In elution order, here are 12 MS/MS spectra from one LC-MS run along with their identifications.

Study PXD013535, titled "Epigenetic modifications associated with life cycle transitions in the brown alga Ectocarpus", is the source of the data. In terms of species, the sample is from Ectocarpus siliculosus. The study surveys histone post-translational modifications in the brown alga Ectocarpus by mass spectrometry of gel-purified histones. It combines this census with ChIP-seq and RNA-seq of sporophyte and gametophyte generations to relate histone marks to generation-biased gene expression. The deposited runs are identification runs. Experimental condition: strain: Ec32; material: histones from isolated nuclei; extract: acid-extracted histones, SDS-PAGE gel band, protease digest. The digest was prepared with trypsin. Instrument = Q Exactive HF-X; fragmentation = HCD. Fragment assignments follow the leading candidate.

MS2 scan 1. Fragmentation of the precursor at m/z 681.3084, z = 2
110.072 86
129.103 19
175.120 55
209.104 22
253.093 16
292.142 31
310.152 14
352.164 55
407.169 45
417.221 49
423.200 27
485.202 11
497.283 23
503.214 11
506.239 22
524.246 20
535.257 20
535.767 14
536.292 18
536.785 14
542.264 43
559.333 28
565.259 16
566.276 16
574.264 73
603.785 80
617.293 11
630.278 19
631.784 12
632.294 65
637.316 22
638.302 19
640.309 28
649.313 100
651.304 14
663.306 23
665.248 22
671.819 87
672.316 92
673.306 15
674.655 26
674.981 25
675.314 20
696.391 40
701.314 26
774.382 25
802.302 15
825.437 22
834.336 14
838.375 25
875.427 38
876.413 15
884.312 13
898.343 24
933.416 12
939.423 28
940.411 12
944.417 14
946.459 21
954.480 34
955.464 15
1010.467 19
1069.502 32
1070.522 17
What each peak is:
* 175.120 = y1 +R
* 630.278 = y5
* 701.314 = y6 +A
* 838.375 = y7 +H
* 939.423 = y8 +T
* 1010.467 = y9 +A
* 574.264 = y10^2+ +H
* 631.784 = y11^2+ +D
* 352.164 = b3 +VDH
* 423.200 = b4 +A
* 524.246 = b5 +T
* 566.276 = y5-CH4SO
* 637.316 = y6-CH4SO
* 774.382 = y7-CH4SO
* 875.427 = y8-CH4SO
* 946.459 = y9-CH4SO
* 542.264 = y10-CH4SO^2+
* 565.259 = y10-H2O^2+
* 506.239 = b5-H2O
* 649.313 = precursor-CH4SO^2+
* 672.316 = precursor-H2O^2+
* 292.142 = internal-HAT-H2O
* 310.152 = internal-HAT
* 110.072 = immonium H
ID: VDHATHAGNM(ox)HR
ID confidence: 0.99
Molecular formula: C54H84N22O18S; Source protein: alkaline phosphatase (Esi_0002_0097, D7FQ12); Taxon: Ectocarpus siliculosus; Residues the ladder does not order: G8-H11

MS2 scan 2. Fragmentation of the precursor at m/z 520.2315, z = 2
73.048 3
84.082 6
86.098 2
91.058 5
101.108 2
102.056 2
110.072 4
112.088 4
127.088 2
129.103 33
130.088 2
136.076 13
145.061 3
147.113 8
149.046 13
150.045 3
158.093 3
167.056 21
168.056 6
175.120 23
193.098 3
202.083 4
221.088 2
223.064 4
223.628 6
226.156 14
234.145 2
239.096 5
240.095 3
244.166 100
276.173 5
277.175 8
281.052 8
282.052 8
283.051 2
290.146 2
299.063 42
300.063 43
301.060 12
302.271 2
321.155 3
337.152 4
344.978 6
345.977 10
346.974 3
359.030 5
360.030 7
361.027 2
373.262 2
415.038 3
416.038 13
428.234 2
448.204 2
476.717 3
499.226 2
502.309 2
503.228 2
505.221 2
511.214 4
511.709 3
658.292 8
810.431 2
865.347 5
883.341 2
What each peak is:
* 175.120 = y1 +R
* 290.146 = y2 +D
* 448.204 = y8^2+
* 476.717 = y9^2+ +G
* 145.061 = b2 +SG
* 202.083 = b3 +G
* 865.347 = b9
* 158.093 = y1-NH3
* 428.234 = y3-H2O
* 658.292 = y6-NH3
* 112.088 = immonium R-NH3
* 136.076 = immonium Y
ID: SGGYGGDRDR
ID confidence: 0.90
Molecular formula: C40H62N16O17; Source protein: RRM domain-containing protein (Esi_0014_0161, D8LEZ9); Taxon: Ectocarpus siliculosus; Residues the ladder does not order: Y4-R8

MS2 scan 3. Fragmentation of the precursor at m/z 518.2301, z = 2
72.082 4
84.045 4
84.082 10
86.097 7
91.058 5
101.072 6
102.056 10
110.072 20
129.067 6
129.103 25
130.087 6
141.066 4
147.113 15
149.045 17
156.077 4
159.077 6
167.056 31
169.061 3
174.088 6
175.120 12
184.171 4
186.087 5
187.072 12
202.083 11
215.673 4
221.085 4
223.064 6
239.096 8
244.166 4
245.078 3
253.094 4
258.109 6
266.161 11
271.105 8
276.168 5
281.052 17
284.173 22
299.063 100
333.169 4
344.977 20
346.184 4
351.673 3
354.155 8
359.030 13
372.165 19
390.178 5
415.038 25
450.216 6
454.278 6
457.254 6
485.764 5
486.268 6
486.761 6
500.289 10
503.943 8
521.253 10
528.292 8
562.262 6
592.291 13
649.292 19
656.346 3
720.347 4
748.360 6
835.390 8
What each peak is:
* 175.120 = y1 +R
* 450.216 = y3 +QM(ox)
* 521.253 = y4 +A
* 592.291 = y5 +A
* 720.347 = y6 +Q
* 187.072 = b2 +AD
* 457.254 = y4-CH4SO
* 528.292 = y5-CH4SO
* 656.346 = y6-CH4SO
* 169.061 = b2-H2O
* 159.077 = a2
* 84.045 = immonium E-H2O
* 101.072 = immonium Q
* 102.056 = immonium E
ID: ADEQAAQM(ox)R
ID confidence: 0.90
Molecular formula: C39H66N14O17S; Source protein: Mitochondrial TOM complex subunit, Tom40 homolog (Tom40, D7G486); Taxon: Ectocarpus siliculosus; Residues the ladder does not order: A1-D2, Q7-M8

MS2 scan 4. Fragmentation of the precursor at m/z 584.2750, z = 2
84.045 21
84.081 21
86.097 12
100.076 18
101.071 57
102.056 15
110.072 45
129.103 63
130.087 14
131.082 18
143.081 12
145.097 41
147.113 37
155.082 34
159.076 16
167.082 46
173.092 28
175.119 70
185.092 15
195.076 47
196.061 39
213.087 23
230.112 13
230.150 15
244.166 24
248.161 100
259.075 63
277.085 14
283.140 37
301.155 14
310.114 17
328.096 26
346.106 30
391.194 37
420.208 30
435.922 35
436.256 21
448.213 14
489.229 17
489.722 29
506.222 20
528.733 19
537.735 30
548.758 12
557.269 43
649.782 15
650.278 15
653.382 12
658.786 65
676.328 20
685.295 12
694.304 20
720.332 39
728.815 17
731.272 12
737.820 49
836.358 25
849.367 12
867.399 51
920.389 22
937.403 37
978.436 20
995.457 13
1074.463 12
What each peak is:
* 147.113 = y1 +K
* 248.161 = y2 +T
* 420.208 = y4 +GD
* 557.269 = y5 +H
* 720.332 = y6 +Y
* 867.399 = y7 +F
* 995.457 = y8 +Q
* 548.758 = y9^2+ +T
* 173.092 = b2 +AT
* 301.155 = b3 +Q
* 920.389 = b8
* 129.103 = y1-H2O
* 130.087 = y1-NH3
* 230.150 = y2-H2O
* 978.436 = y8-NH3
* 489.229 = y8-H2O^2+
* 489.722 = y8-NH3^2+
* 155.082 = b2-H2O
* 283.140 = b3-H2O
* 145.097 = a2
* 310.114 = internal-HGD
* 84.045 = immonium Q-NH3
* 84.081 = immonium K-NH3
* 101.071 = immonium Q
* 110.072 = immonium H
ID: ATQFYHGDTK
ID confidence: 0.99
Molecular formula: C52H74N14O17; Source protein: 2-oxoglutarate dehydrogenase, mitochondrial (OGDC, D7FKZ0); Taxon: Ectocarpus siliculosus; Residues the ladder does not order: G7-D8
Looks chimeric with: EM(ox)SAGGQHTC(cam)GIDTDR [z=3] - y1 175.119, b2 277.085, y3 391.194, y4 506.222, y6 676.328, y7 836.358, y8 937.403, y9 1074.463

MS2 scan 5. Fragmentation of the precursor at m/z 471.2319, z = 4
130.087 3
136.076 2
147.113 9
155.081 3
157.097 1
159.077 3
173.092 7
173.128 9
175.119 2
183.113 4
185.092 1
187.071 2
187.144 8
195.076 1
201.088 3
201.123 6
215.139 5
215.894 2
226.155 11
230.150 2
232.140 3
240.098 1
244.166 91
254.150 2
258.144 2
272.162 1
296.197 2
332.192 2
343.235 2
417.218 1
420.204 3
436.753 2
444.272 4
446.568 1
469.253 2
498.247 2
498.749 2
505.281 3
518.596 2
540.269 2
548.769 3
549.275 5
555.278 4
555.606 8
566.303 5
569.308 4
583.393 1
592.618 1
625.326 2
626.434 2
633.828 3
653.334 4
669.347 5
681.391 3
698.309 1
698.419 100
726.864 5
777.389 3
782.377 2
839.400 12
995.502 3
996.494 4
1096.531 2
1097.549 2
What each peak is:
* 175.119 = y1 +R
* 232.140 = y2 +G
* 436.753 = y7^2+
* 505.281 = y8^2+ +H
* 569.308 = y9^2+ +Q
* 633.828 = y10^2+ +E
* 669.347 = y11^2+ +A
* 446.568 = y11^3+
* 726.864 = y12^2+ +D
* 777.389 = y13^2+ +T
* 518.596 = y13^3+
* 201.088 = b2 +AE
* 625.326 = y10-NH3^2+
* 173.092 = a2
ID: AEQTDAEQHRLELEGR
ID confidence: 0.90
Molecular formula: C76H124N26O30; Residues the ladder does not order: A1-E2, R10-E14

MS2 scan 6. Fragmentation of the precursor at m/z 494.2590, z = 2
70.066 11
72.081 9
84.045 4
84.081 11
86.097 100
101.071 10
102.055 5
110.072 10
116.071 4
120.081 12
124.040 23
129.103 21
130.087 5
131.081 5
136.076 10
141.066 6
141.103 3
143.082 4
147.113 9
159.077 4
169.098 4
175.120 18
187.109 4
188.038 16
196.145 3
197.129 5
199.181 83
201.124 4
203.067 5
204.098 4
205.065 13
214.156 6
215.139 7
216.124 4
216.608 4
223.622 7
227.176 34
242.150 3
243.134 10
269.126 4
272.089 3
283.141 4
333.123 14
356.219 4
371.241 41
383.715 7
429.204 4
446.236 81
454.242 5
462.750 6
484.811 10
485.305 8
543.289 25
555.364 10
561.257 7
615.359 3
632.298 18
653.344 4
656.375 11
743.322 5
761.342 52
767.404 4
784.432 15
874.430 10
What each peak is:
* 175.120 = y1 +R
* 446.236 = y4 +PSS
* 223.622 = y4^2+
* 561.257 = y5 +D
* 632.298 = y6 +A
* 761.342 = y7 +E
* 874.430 = y8 +L
* 227.176 = b2 +IL
* 356.219 = b3 +E
* 429.204 = y4-NH3
* 199.181 = a2
* 215.139 = internal-LE-CO
* 243.134 = internal-LE
* 70.066 = immonium P
* 84.045 = immonium E-H2O
* 86.097 = immonium L/I
* 102.055 = immonium E
ID: ILEADPSSR
ID confidence: 0.99
Molecular formula: C41H70N12O16; Source protein: 30S ribosomal protein S1 (Esi_0038_0064, D8LLY2); Taxon: Ectocarpus siliculosus; Residues the ladder does not order: P6-S8

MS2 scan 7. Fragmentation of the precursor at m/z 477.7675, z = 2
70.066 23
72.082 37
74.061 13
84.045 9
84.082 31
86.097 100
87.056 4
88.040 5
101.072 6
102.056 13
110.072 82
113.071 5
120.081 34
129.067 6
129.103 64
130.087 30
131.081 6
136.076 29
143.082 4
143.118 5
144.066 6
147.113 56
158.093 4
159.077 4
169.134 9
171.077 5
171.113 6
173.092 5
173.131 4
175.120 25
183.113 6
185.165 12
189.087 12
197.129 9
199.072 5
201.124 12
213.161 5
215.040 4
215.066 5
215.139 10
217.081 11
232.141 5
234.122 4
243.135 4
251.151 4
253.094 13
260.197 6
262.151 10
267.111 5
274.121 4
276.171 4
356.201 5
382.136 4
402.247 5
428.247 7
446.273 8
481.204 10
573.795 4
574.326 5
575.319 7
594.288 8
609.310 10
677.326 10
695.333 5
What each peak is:
* 147.113 = y1 +K
* 260.197 = y2 +I
* 253.094 = b2 +HD
* 382.136 = b3 +E
* 481.204 = b4 +V
* 594.288 = b5 +I
* 695.333 = b6 +T
* 129.103 = y1-H2O
* 130.087 = y1-NH3
* 677.326 = b6-H2O
* 185.165 = internal-VI-CO
* 197.129 = internal-IT-H2O
* 213.161 = internal-VI
* 215.139 = internal-IT
* 72.082 = immonium V
* 74.061 = immonium T
* 84.045 = immonium E-H2O
* 84.082 = immonium K-NH3
* 86.097 = immonium L/I
* 88.040 = immonium D
* 102.056 = immonium E
* 110.072 = immonium H
ID: HDEVITIK
ID confidence: 0.99
Molecular formula: C42H71N11O14; Source protein: Cyclic nucleotide-binding domain-containing protein (Esi_0388_0005, D8LM64); Taxon: Ectocarpus siliculosus; Residues the ladder does not order: H1-D2

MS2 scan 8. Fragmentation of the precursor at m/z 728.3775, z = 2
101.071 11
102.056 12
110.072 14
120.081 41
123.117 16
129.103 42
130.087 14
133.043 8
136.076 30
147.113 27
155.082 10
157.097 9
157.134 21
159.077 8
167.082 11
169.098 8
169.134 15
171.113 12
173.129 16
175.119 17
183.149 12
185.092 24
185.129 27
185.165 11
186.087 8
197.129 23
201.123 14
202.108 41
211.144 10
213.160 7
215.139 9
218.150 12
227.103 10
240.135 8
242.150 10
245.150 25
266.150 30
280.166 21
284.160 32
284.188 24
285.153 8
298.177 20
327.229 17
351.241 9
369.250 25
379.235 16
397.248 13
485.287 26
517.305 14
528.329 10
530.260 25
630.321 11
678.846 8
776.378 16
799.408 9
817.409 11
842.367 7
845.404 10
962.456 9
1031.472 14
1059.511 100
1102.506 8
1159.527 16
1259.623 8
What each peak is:
* 147.113 = y1 +K
* 218.150 = y2 +A
* 517.305 = y5 +GLE
* 776.378 = y8 +SGD
* 962.456 = y9 +W
* 1059.511 = y10 +P
* 530.260 = y10^2+
* 1259.623 = y12 +SI
* 630.321 = y12^2+
* 678.846 = y13^2+ +P
* 197.129 = b2 +VP
* 284.160 = b3 +S
* 397.248 = b4 +I
* 129.103 = y1-H2O
* 130.087 = y1-NH3
* 201.123 = y2-NH3
* 266.150 = b3-H2O
* 379.235 = b4-H2O
* 169.134 = a2
* 369.250 = a4
* 280.166 = internal-PSI-H2O
* 298.177 = internal-PSI
* 102.056 = immonium E
ID: VPSIPWSGDGLEAK
ID confidence: 0.99
Molecular formula: C66H102N16O21; Source protein: biotin carboxylase (ACC, D7G4Z4); Taxon: Ectocarpus siliculosus; Residues the ladder does not order: S7-D9, G10-E12

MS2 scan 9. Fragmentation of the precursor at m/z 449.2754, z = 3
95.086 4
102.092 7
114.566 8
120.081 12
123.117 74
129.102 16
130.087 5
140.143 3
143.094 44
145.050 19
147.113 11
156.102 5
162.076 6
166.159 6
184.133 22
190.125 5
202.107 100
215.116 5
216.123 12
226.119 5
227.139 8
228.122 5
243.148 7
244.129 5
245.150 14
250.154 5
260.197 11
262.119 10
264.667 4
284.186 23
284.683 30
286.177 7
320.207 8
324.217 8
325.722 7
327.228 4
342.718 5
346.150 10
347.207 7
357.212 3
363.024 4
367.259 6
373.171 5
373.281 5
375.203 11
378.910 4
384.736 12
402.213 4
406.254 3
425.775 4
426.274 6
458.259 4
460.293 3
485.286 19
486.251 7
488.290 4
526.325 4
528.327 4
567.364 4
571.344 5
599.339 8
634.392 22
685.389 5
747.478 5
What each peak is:
* 147.113 = y1 +K
* 260.197 = y2 +I
* 373.281 = y3 +I
* 634.392 = y6 +GGF
* 747.478 = y7 +L
* 357.212 = b3 +IDK
* 486.251 = b4 +E
* 599.339 = b5 +L
* 129.102 = y1-H2O
* 130.087 = y1-NH3
* 458.259 = a4
* 571.344 = a5
* 120.081 = immonium F
ID: IDKELLGGFIIK
ID confidence: 0.90
Molecular formula: C64H108N14O17; Source protein: ATP synthase subunit delta, chloroplastic (atpD, D1J796); Taxon: Ectocarpus siliculosus; Residues the ladder does not order: I1-K3, G7-F9

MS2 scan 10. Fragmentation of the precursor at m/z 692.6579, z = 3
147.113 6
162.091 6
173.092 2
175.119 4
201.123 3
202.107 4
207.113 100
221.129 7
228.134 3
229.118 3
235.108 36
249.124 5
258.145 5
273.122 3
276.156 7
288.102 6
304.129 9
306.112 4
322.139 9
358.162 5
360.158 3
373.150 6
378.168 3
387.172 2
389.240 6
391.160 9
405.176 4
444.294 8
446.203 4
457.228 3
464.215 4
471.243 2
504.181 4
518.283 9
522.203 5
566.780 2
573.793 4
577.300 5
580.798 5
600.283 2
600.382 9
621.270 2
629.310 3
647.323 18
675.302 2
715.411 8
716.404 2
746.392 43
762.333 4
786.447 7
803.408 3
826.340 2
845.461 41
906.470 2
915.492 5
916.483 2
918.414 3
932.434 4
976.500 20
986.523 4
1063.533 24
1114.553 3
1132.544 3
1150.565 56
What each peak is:
* 175.119 = y1 +R
* 444.294 = y4 +GVL
* 600.382 = y6 +GV
* 715.411 = y7 +D
* 786.447 = y8 +A
* 915.492 = y9 +E
* 986.523 = y10 +A
* 762.333 = b7-CH4SO
ID: VSFEM(ox)SEYTAEADGVGVLR
ID confidence: 0.90
Molecular formula: C89H138N22O33S; Residues the ladder does not order: V1-T9, G14-V15, G16-L18
Looks chimeric with: SFSSMVVEEIEK [z=2] - y1 147.113, b2 235.108, y2 276.156, b3 322.139, y3 389.240, y4 518.283, y5 647.323, y6 746.392, y7 845.461, y8 976.500, y9 1063.533, y10 1150.565

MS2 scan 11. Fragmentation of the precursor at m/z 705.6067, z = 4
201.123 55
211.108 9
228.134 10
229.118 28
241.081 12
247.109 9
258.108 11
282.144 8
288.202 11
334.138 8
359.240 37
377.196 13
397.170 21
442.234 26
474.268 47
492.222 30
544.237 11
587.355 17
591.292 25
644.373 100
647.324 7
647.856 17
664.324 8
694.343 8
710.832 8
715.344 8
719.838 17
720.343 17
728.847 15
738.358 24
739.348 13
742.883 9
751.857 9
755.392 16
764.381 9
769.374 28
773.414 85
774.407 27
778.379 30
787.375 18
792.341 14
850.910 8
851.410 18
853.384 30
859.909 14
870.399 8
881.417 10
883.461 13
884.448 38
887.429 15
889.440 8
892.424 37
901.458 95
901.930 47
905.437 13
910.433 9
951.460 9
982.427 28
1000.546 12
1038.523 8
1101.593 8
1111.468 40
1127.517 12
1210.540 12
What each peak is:
* 288.202 = y2 +IR
* 359.240 = y3 +A
* 474.268 = y4 +D
* 587.355 = y5 +L
* 644.373 = y6 +G
* 773.414 = y7 +E
* 1000.546 = y9 +VQ
* 1101.593 = y10 +T
* 229.118 = b2 +EV
* 647.324 = b12^2+
* 728.847 = b13^2+ +Y
* 778.379 = b14^2+ +V
* 859.909 = b15^2+ +Y
* 910.433 = b16^2+ +T
* 883.461 = y8-H2O
* 884.448 = y8-NH3
* 442.234 = y8-H2O^2+
* 211.108 = b2-H2O
* 282.144 = b3-H2O
* 397.170 = b4-H2O
* 544.237 = b5-H2O
* 719.838 = b13-H2O^2+
* 769.374 = b14-H2O^2+
* 850.910 = b15-H2O^2+
* 201.123 = a2
* 228.134 = internal-VQ
* 258.108 = internal-QE
* 334.138 = internal-ADF
* 720.343 = b13-H2O^2+ isotope
ID: EVADFLGTVHHSYVYTVQEGLDAIR
ID confidence: 0.99
Molecular formula: C127H191N33O40; Source protein: asparagine synthase (glutamine-hydrolyzing) (AS-B, D7FL91); Taxon: Ectocarpus siliculosus; Residues the ladder does not order: E1-V2, A3-S12, V17-Q18, I24-R25
Looks chimeric with: ALGM(ox)STGASLVEEDFVDMAR [z=3] - y3 377.196, y4 492.222, y5 591.292, y6 738.358, y7 853.384, b10 905.437, y8 982.427, y9 1111.468, y10 1210.540

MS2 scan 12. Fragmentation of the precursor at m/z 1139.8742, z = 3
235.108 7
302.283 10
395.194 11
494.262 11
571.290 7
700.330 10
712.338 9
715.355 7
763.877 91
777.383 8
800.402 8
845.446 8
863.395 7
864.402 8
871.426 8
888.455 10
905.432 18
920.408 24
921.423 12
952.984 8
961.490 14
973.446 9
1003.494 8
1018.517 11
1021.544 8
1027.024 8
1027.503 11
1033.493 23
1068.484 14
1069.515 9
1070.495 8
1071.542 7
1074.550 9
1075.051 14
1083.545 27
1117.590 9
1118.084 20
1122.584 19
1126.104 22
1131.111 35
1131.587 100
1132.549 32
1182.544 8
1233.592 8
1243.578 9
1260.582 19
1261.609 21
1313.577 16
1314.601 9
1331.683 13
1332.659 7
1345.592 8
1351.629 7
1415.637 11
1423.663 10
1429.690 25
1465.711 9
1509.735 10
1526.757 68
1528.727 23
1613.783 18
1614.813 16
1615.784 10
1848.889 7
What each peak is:
* 571.290 = y4
* 700.330 = y5 +E
* 863.395 = y6 +Y
* 920.408 = y7 +G
* 1033.493 = y8 +L
* 1261.609 = y10 +EV
* 1332.659 = y11 +A
* 1429.690 = y12 +P
* 715.355 = y12^2+
* 1526.757 = y13 +P
* 763.877 = y13^2+
* 1613.783 = y14 +S
* 888.455 = b9
* 1003.494 = b10 +D
* 1132.549 = b11 +E
* 1260.582 = b12 +Q
* 1423.663 = b13 +Y
* 1509.735 = y13-NH3
* 1070.495 = y18-H2O^2+
* 800.402 = b8-NH3
* 871.426 = b9-NH3
* 1243.578 = b12-NH3
* 235.108 = internal-FS
* 395.194 = internal-PPAE
* 494.262 = internal-PPAEV
ID: VVFNTGQAADEQYFSFSPPAEVLGYENYFK
ID confidence: 0.99
Molecular formula: C160H221N35O49; Source protein: Spherulin 4 (Esi_0098_0003, D7G9D4); Taxon: Ectocarpus siliculosus; Residues the ladder does not order: V1-A9, F14-F16, E21-V22, N27-K30